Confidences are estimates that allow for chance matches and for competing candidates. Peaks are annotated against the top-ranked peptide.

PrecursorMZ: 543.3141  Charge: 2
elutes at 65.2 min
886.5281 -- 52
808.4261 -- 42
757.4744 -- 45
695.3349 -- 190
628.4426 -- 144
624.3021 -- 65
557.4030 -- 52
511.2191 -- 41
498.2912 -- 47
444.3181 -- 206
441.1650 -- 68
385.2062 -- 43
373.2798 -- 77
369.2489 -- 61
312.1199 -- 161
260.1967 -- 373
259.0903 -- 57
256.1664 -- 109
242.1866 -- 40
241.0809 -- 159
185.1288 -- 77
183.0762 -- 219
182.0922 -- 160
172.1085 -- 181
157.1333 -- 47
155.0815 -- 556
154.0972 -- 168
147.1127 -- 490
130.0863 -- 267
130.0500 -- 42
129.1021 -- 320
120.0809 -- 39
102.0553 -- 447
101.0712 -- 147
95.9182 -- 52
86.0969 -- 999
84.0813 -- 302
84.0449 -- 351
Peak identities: {"147.11": "y1+", "260.20": "y2+", "373.28": "y3+", "444.32": "y4+", "557.40": "y5+", "628.44": "y6+", "757.47": "y7+", "886.53": "y8+", "129.10": "y1-H2O+", "130.09": "y1-NH3+", "242.19": "y2-H2O+", "182.09": "b2-H2O+", "183.08": "b2-NH3+", "312.12": "b3-NH3+", "441.17": "b4-NH3+", "511.22": "b5-H2O+", "624.30": "b6-H2O+", "695.33": "b7-H2O+", "808.43": "b8-H2O+", "101.07": "a1+", "172.11": "a2+", "157.13": "int(AL-CO)", "185.13": "int(AL)", "241.08": "int(EE-H2O)", "256.17": "int(ALA)", "259.09": "int(EE)", "369.25": "int(ALAI)", "385.21": "int(EALA)", "84.04": "imm. E-H2O", "84.08": "imm. K-NH3", "86.10": "imm. L/I", "102.06": "imm. E"}
Candidates:
1. QAEEALAILK, firm, 99%
Elemental formula: C48H84N12O16
Monoisotopic mass: 1084.6128 Da
Precursor error: +0.8 ppm
Backbone bonds with an ion: 8 of 9
Order taken from the database: Q1-A2

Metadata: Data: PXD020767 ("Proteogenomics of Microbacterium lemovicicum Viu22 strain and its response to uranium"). The sample derives from Microbacterium sp. LEw-1055. Sample conditions: strain: Viu22. Protease used: trypsin. Data acquired on Q Exactive HF.